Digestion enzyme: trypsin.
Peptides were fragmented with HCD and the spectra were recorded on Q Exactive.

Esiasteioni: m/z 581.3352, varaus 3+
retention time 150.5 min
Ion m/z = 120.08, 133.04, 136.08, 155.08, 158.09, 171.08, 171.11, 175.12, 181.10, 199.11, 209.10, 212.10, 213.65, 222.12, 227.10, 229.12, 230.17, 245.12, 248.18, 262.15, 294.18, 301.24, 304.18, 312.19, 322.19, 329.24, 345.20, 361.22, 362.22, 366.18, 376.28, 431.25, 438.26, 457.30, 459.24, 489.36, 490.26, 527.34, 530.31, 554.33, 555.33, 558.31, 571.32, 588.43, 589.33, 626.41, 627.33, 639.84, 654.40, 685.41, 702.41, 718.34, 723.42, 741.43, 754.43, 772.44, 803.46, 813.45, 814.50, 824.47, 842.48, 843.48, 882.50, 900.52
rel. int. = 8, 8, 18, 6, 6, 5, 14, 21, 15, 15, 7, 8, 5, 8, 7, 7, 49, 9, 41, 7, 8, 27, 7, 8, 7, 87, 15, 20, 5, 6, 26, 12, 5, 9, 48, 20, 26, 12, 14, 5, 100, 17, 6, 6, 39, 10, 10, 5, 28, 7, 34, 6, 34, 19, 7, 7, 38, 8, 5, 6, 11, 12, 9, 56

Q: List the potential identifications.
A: (+229.16)-VPQ(+0.98)VSTPTLVEVSR
Estimated confidence: very high
Also possible: none

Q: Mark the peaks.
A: y1-NH3 158.09, int(TP-CO) 171.11, y1 175.12, int(TP-H2O) 181.10, int(TP) 199.11, int(PQ(+0.98)) 227.10, int(Q(+0.98)V) 229.12, tag ion 230.17, y2-NH3 245.12, y2 262.15, int(PTL-H2O) 294.18, a1 301.24, int(PTL) 312.19, b1 329.24, y3 361.22, y4 490.26, a3 527.34, b3 555.33, y5-H2O 571.32, y5 589.33, a4 626.41, b4 654.40, y6 702.41, b5-H2O 723.42, b5 741.43, y7 803.46, b6-H2O 824.47, b6 842.48, b6+i 843.48, y8-H2O 882.50, y8 900.52